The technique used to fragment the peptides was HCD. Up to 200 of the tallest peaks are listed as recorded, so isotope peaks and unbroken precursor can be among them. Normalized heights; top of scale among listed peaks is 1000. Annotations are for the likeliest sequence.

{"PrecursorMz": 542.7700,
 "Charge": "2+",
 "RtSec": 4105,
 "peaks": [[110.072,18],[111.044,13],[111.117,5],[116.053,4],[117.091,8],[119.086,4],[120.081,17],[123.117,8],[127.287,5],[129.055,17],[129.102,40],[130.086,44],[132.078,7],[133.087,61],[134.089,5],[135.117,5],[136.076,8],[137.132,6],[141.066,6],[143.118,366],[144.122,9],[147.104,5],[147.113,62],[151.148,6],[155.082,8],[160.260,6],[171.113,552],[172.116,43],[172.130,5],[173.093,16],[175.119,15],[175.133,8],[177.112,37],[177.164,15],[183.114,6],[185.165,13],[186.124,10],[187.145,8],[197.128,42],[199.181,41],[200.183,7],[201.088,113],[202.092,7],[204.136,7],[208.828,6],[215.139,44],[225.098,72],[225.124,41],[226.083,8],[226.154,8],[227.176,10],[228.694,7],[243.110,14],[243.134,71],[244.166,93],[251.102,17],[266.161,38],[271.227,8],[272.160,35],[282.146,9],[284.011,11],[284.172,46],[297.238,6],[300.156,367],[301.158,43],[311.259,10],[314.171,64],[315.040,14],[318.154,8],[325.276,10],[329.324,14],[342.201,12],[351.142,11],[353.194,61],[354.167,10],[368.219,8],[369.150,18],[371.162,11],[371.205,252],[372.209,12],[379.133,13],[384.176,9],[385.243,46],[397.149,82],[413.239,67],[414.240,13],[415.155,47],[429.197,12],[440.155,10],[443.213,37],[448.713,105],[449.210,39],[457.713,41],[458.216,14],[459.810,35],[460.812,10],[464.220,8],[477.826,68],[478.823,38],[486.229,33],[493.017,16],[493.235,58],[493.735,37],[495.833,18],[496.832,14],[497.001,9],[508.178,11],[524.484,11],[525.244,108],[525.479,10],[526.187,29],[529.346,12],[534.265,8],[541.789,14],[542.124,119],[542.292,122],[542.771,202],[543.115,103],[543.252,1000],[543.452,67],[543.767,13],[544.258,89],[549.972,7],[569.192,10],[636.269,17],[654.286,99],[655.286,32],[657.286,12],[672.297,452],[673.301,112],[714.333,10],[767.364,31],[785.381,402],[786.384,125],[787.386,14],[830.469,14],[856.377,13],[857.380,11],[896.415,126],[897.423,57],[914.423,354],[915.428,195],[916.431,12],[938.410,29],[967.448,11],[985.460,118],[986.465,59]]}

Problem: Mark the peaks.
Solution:
- y(1) +K, 147.11
- y(2) +H, 284.17
- y(3) +S, 371.21
- y(4) +D, 486.23
- y(6) +EG, 672.30
- y(7) +L, 785.38
- y(8) +E, 914.42
- y(8)(2+), 457.71
- y(9) +A, 985.46
- y(9)(2+), 493.24
- b(2) +VA, 171.11
- b(3) +E, 300.16
- b(4) +L, 413.24
- b(7) +EGD, 714.33
- y(1)-H2O, 129.10
- y(1)-NH3, 130.09
- y(2)-H2O, 266.16
- y(3)-H2O, 353.19
- y(5)-H2O, 525.24
- y(6)-H2O, 654.29
- y(7)-H2O, 767.36
- y(8)-H2O, 896.42
- y(8)-H2O(2+), 448.71
- y(9)-H2O, 967.45
- b(3)-H2O, 282.15
- a(2), 143.12
- a(3), 272.16
- a(4), 385.24
- precursor(2+), 542.77
- int AE-CO, 173.09
- int AE, 201.09
- int EL-CO, 215.14
- int SH, 225.10
- int EL-H2O, 225.12
- int EL, 243.13
- int AEL, 314.17
- int GDSH, 397.15
- int ELEG, 429.20
- int AELE, 443.21
- immonium H, 110.07
- a(2)+i, 144.12
- b(2)+i, 172.12
- int AE+i, 202.09
- b(3)+i, 301.16
- y(3)+i, 372.21
- b(4)+i, 414.24
- y(8)-H2O(2+)+i, 449.21
- y(8)(2+)+i, 458.22
- y(9)(2+)+i, 493.74
- y(6)-H2O+i, 655.29
- y(6)+i, 673.30
- y(7)+i, 786.38
- y(7)+2i, 787.39
- y(8)-H2O+i, 897.42
- y(8)+i, 915.43
- y(8)+2i, 916.43
- y(9)+i, 986.47

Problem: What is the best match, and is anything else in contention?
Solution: VAELEGDSHK
Confidence: 99%